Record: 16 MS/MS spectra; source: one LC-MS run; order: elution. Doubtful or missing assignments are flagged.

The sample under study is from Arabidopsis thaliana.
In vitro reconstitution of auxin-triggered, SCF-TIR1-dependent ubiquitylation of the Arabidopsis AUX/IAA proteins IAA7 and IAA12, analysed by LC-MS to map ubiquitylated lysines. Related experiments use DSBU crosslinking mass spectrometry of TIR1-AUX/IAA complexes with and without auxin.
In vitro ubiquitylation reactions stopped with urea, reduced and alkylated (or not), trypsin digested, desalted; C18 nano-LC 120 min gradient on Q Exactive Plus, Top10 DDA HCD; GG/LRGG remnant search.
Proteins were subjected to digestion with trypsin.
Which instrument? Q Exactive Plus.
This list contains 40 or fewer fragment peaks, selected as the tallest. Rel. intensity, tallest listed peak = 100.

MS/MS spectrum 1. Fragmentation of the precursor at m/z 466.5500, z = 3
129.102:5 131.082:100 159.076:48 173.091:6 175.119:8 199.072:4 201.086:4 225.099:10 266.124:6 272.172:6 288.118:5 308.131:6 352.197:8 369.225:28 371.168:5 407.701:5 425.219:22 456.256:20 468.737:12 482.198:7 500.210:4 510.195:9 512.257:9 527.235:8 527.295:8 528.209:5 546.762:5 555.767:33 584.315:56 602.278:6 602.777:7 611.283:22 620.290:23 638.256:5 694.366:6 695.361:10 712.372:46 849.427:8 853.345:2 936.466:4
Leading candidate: SAESSSHQGASPPR
Assignment confidence: 0.99
Annotation: 175.12 = y(1), 272.17 = y(2), 369.23 = y(3), 456.26 = y(4), 527.30 = y(5), 584.32 = y(6), 712.37 = y(7), 849.43 = y(8), 425.22 = y(8)++, 936.47 = y(9), 468.74 = y(9)++, 512.26 = y(10)++, 555.77 = y(11)++, 620.29 = y(12)++, 159.08 = b(2), 288.12 = b(3), 352.20 = y(3)-NH3, 694.37 = y(7)-H2O, 546.76 = y(11)-H2O++, 611.28 = y(12)-H2O++, 853.35 = b(9)-H2O, 131.08 = a(2), 173.09 = int AE-CO, 201.09 = int AE, 225.10 = int SH, 266.12 = int HQ

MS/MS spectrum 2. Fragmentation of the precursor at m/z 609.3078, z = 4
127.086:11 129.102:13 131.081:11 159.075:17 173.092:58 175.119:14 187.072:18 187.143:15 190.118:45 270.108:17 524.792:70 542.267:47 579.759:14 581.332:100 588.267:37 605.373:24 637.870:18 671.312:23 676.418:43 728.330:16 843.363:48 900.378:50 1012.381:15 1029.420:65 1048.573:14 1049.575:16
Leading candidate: ASEANDKNDNTIIGSDLASSKKR
Assignment confidence: 0.90
Annotation: 175.12 = y(1), 605.37 = y(5), 676.42 = y(6), 1048.57 = y(10), 524.79 = y(10)++, 581.33 = y(11)++, 637.87 = y(12)++, 159.08 = b(2), 270.11 = b(3)-H2O, 131.08 = a(2), 1049.58 = y(10) 13C

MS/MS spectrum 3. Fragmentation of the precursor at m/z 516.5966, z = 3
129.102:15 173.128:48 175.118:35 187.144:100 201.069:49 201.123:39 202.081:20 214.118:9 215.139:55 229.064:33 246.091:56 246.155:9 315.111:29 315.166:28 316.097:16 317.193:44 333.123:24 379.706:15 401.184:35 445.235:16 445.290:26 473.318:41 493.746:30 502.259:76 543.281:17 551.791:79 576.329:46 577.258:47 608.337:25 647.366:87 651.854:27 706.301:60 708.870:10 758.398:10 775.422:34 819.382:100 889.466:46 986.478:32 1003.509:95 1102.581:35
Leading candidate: MNSLVNNQAMKAAR
Assignment confidence: 0.99
Annotation: 175.12 = y(1), 246.16 = y(2), 317.19 = y(3), 445.29 = y(4), 576.33 = y(5), 647.37 = y(6), 775.42 = y(7), 889.47 = y(8), 445.24 = y(8)++, 1003.51 = y(9), 502.26 = y(9)++, 1102.58 = y(10), 551.79 = y(10)++, 608.34 = y(11)++, 651.85 = y(12)++, 708.87 = y(13)++, 246.09 = b(2), 333.12 = b(3), 758.40 = y(7)-NH3, 379.71 = y(7)-NH3++, 986.48 = y(9)-NH3, 493.75 = y(9)-NH3++, 543.28 = y(10)-NH3++, 229.06 = b(2)-NH3, 315.11 = b(3)-H2O, 316.10 = b(3)-NH3, 173.13 = int SL-CO, 201.12 = int SL, 202.08 = int NS, 214.12 = int VN, 315.17 = int NSL

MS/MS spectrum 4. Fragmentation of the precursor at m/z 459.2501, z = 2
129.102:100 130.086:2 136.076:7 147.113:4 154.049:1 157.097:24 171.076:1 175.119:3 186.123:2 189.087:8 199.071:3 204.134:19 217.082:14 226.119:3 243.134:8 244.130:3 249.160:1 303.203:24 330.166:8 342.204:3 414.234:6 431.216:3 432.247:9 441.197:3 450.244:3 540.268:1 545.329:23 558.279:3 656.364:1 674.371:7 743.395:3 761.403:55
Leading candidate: GVSELEVGK
Assignment confidence: 0.99
Annotation: 147.11 = y(1), 204.13 = y(2), 303.20 = y(3), 432.25 = y(4), 545.33 = y(5), 674.37 = y(6), 761.40 = y(7), 157.10 = b(2), 244.13 = b(3), 130.09 = y(1)-NH3, 186.12 = y(2)-H2O, 414.23 = y(4)-H2O, 656.36 = y(6)-H2O, 743.40 = y(7)-H2O, 226.12 = b(3)-H2O, 129.10 = a(2), 450.24 = p-H2O++, 189.09 = int SE-CO, 199.07 = int SE-H2O, 217.08 = int SE, 243.13 = int EL, 330.17 = int SEL, 342.20 = int LEV

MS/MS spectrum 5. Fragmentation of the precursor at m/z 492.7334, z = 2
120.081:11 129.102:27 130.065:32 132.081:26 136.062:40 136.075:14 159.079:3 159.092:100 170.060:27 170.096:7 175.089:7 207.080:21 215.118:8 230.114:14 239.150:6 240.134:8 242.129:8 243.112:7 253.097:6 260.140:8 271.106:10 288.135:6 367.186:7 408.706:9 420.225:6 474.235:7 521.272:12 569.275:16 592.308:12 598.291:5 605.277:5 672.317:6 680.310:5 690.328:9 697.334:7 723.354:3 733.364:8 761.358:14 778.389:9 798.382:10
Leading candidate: WTQKYAMG
Assignment confidence: 0.85
Annotation: 207.08 = y(2), 569.28 = y(5), 697.33 = y(6), 798.38 = y(7), 288.14 = b(2), 778.39 = b(6), 680.31 = y(6)-NH3, 690.33 = b(5)-NH3, 761.36 = b(6)-NH3, 260.14 = a(2), 230.11 = int TQ, 420.23 = int QKY, 521.27 = int TQKY, 136.08 = Imm-Y, 159.09 = Imm-W

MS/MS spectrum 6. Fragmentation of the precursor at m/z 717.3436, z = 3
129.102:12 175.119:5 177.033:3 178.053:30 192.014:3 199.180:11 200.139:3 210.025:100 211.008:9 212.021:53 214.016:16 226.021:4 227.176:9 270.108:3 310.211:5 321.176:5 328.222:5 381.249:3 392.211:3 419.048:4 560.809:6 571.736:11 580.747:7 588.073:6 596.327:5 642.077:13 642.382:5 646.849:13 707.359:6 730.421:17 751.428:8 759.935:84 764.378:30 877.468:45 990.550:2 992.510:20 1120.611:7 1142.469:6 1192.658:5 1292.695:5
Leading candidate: ASEANDKNDNTIIGSDLASSK
Assignment confidence: 0.90
Annotation: 321.18 = y(3), 392.21 = y(4), 707.36 = y(7), 764.38 = y(8), 877.47 = y(9), 990.55 = y(10), 580.75 = b(11)++, 129.10 = y(1)-H2O, 270.11 = b(3)-H2O, 1142.47 = b(11)-H2O, 571.74 = b(11)-H2O++, 310.21 = int TII-H2O, 328.22 = int TII

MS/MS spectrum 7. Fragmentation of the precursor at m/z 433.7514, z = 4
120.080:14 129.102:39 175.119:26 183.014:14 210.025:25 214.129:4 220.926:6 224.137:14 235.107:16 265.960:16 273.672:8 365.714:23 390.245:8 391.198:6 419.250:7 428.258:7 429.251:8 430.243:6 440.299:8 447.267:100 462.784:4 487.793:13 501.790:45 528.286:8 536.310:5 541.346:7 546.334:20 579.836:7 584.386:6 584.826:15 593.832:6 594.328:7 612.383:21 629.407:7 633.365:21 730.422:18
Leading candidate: GRILTAKDFPSVGSKR
Assignment confidence: 0.70
Also possible: GRLLTAKDFPSVGSKR 0.25
Annotation (top candidate): 175.12 = y(1), 390.25 = y(3), 447.27 = y(4), 224.14 = y(4)++, 546.33 = y(5), 273.67 = y(5)++, 633.37 = y(6), 730.42 = y(7), 365.71 = y(7)++, 214.13 = b(2), 440.30 = b(4), 541.35 = b(5), 612.38 = b(6), 428.26 = b(8)++, 501.79 = b(9)++, 593.83 = b(11)++, 429.25 = b(12)+++, 430.24 = y(4)-NH3, 419.25 = b(8)-H2O++, 584.83 = b(11)-H2O++, 584.39 = a(6), 391.20 = int KDF, 120.08 = Imm-F, 594.33 = b(11)++ 13C

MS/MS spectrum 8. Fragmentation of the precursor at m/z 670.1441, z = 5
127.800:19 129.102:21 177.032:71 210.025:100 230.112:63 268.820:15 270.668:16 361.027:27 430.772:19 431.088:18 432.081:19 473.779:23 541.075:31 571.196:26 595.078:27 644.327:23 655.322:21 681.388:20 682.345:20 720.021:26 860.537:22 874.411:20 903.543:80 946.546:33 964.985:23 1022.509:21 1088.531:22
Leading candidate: not identified

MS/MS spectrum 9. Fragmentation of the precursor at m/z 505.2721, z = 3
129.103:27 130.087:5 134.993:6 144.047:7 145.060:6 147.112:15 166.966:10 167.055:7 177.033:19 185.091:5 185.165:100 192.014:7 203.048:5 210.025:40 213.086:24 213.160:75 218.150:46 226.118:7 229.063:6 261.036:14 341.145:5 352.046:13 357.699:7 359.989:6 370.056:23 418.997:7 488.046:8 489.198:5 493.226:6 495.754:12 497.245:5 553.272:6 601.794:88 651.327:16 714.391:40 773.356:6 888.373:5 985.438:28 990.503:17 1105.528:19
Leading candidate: VIVPDFEPRQDAK
Assignment confidence: 0.99
Annotation: 147.11 = y(1), 218.15 = y(2), 714.39 = y(6), 357.70 = y(6)++, 990.50 = y(8), 495.75 = y(8)++, 1105.53 = y(9), 553.27 = y(9)++, 601.79 = y(10)++, 651.33 = y(11)++, 213.16 = b(2), 129.10 = y(1)-H2O, 130.09 = y(1)-NH3, 185.17 = a(2), 185.09 = int PD-CO, 213.09 = int PD, 489.20 = int PDFE, 497.25 = int PRQD

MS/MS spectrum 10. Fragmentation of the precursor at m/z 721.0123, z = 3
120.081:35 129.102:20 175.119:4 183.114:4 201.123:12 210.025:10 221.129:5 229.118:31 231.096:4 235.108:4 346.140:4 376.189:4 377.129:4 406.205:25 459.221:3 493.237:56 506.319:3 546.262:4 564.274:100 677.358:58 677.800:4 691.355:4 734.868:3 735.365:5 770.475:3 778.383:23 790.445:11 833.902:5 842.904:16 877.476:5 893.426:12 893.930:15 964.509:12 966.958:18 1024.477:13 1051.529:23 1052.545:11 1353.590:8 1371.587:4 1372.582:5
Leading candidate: IDFTESSSDKSSSILASGSSR
Assignment confidence: 0.99
Annotation: 175.12 = y(1), 406.21 = y(4), 493.24 = y(5), 564.27 = y(6), 677.36 = y(7), 790.45 = y(8), 877.48 = y(9), 964.51 = y(10), 1051.53 = y(11), 691.36 = y(14)++, 734.87 = y(15)++, 778.38 = y(16)++, 842.90 = y(17)++, 893.43 = y(18)++, 966.96 = y(19)++, 1024.48 = y(20)++, 229.12 = b(2), 376.19 = b(3), 1371.59 = b(13), 546.26 = y(6)-H2O, 833.90 = y(17)-H2O++, 459.22 = b(4)-H2O, 1353.59 = b(13)-H2O, 201.12 = a(2), 231.10 = int TE, 377.13 = int SSSD, 120.08 = Imm-F, 735.37 = y(15)++ 13C, 893.93 = y(18)++ 13C, 1372.58 = b(13) 13C

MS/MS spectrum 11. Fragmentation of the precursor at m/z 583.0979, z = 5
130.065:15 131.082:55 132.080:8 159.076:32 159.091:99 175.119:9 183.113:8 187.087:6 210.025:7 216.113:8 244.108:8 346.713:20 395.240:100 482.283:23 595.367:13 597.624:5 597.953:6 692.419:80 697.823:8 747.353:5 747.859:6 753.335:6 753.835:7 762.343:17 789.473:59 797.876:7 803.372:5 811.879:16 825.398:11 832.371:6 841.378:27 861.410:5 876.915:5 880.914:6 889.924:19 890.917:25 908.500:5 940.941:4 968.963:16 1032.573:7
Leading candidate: SAESSSHQGASPPRSSQVVGWPPIGLHR
Assignment confidence: 0.90
Annotation: 175.12 = y(1), 482.28 = y(4), 595.37 = y(5), 692.42 = y(6), 346.71 = y(6)++, 789.47 = y(7), 395.24 = y(7)++, 1032.57 = y(9), 159.08 = b(2), 841.38 = b(17)++, 890.92 = b(18)++, 968.96 = b(20)++, 832.37 = b(17)-H2O++, 131.08 = a(2), 216.11 = int GW-CO, 244.11 = int GW, 159.09 = Imm-W

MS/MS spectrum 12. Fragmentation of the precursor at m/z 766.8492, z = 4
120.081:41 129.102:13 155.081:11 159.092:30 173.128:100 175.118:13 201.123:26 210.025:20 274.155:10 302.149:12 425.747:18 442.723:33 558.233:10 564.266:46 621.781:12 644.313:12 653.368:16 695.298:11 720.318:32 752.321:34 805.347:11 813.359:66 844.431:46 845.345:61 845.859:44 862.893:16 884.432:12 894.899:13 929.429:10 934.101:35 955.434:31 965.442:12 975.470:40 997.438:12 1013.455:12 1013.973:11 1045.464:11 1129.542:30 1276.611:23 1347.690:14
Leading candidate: TVAGPRFDMPGFVWNM[+15.9949]DQDSTMRFSR
Assignment confidence: 0.90
Annotation: 175.12 = y(1), 884.43 = y(7), 442.72 = y(7)++, 564.27 = y(9)++, 621.78 = y(10)++, 695.30 = y(11)++, 752.32 = y(12)++, 894.90 = y(14)++, 1045.46 = y(17)++, 955.43 = y(24)+++, 201.12 = b(2), 844.43 = b(8), 975.47 = b(9), 1129.54 = b(11), 1276.61 = b(12), 274.16 = y(4)-H2O++, 720.32 = y(12)-CH4SO++, 862.89 = y(14)-CH4SO++, 173.13 = a(2), 155.08 = int GP, 302.15 = int PGF, 120.08 = Imm-F, 159.09 = Imm-W

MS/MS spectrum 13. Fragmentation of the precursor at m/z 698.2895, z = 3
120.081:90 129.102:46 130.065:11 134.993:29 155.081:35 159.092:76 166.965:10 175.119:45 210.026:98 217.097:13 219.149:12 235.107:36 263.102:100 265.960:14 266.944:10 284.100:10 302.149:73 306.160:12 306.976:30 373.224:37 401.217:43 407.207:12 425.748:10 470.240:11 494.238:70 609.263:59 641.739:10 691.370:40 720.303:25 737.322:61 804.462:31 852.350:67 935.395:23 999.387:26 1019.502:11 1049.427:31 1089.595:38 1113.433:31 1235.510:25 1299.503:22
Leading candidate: FDMPGFVWNM[+15.9949]DQDSTMR
Assignment confidence: 0.99
Annotation: 175.12 = y(1), 306.16 = y(2), 407.21 = y(3), 494.24 = y(4), 609.26 = y(5), 737.32 = y(6), 852.35 = y(7), 999.39 = y(8), 1113.43 = y(9), 1299.50 = y(10), 263.10 = b(2), 720.30 = y(6)-NH3, 1049.43 = y(9)-CH4SO, 1235.51 = y(10)-CH4SO, 641.74 = y(10)-NH3++, 235.11 = a(2), 155.08 = int PG, 302.15 = int PGF, 401.22 = int PGFV, 120.08 = Imm-F, 159.09 = Imm-W

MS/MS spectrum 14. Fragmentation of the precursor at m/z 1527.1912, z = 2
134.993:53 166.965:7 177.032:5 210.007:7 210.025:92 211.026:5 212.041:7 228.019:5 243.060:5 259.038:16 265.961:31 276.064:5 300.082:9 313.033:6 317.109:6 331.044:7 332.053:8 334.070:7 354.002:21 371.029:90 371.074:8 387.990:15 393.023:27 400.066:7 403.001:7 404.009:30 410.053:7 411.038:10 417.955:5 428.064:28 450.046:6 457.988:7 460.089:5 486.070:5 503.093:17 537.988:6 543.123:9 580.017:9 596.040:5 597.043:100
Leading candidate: unknown

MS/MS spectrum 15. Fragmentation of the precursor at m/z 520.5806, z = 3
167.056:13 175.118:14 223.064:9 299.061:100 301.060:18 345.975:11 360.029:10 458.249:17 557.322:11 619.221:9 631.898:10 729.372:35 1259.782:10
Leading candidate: EGDWMLVGDVPWR
Assignment confidence: 0.90
Annotation: 175.12 = y(1), 458.25 = y(3), 557.32 = y(4), 729.37 = y(6), 619.22 = b(5)

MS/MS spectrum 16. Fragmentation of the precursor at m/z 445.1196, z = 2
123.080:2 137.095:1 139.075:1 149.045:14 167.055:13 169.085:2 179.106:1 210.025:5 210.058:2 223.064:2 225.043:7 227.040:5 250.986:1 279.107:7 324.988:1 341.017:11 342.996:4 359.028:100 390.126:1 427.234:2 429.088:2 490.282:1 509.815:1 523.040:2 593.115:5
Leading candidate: no reliable match